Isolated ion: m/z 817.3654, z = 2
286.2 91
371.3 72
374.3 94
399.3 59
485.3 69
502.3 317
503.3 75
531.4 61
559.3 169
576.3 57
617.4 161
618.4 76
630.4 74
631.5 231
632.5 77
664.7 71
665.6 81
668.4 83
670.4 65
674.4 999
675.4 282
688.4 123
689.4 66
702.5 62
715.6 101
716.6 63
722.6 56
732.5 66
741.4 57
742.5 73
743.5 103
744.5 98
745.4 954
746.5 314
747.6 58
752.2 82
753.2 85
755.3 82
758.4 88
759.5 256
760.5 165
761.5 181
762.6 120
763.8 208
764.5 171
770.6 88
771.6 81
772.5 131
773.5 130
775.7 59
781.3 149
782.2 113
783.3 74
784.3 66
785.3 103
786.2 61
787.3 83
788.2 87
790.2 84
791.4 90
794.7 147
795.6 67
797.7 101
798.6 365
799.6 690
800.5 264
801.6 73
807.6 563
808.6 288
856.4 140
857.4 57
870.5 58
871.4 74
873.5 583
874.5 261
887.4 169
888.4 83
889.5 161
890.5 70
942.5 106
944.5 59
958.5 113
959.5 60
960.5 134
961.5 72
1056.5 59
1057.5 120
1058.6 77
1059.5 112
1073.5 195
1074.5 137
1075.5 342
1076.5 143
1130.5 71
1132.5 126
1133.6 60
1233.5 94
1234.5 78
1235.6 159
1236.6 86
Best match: IGDLC(+57.02)W(+15.99)QAGDQQAR, probability 0.75
Fragment matches: 674.4 = y6; 745.4 = y7; 873.5 = y8; 1075.5 = y9; 502.3 = y4; 746.5 = y7 M+1; 675.4 = y6 M+1; 874.5 = y8 M+1; 761.5 = b6; 559.3 = b5; 889.5 = b7; 617.4 = y5; 1235.6 = y10; 1076.5 = y9 M+1; 856.4 = y8-NH3; 960.5 = b8; 1132.5 = b10; 1057.5 = y9-H2O; 942.5 = b8-H2O; 374.3 = y3; 286.2 = b3; 1236.6 = y10 M+1; 503.3 = y4 M+1; 871.4 = b7-H2O; 961.5 = b8 M+1; 371.3 = a4; 890.5 = b7 M+1; 485.3 = y4-NH3; 732.5 = y12^2+; 531.4 = a5; 1133.6 = b10 M+1; 399.3 = b4; 857.4 = y8-NH3 M+1

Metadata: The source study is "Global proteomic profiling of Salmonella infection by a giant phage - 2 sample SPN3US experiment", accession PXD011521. The study profiles the proteome of Salmonella enterica serovar Typhimurium cells infected with the giant phage SPN3US. It compares them with an uninfected culture at 20 minutes post infection. Each sample's gel lane was cut into six slices that were analysed separately. The proteins were cleaved with trypsin. Instrument | LTQ Orbitrap Velos. The fragment scans are low resolution (about ±0.5 m/z).